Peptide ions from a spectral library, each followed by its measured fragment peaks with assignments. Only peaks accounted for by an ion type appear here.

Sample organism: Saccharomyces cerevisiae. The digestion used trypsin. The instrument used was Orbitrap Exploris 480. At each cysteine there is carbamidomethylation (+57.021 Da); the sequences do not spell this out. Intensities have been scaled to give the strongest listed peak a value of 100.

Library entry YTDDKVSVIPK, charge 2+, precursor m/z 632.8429
129.103 / 9 y1-H2O+
136.076 / 100 imm Y
147.113 / 8 y1+
237.123 / 54 a2+
244.165 / 37 y2+
247.107 / 11 b2-H2O+
265.118 / 18 b2+
343.196 / 6 DKV internal
362.136 / 26 b3-H2O+
380.144 / 41 b3+
885.544 / 20 y8+
982.546 / 7 y9-H2O+
1000.571 / 53 y9+
1101.623 / 18 y10+
Estimated confidence: 0.98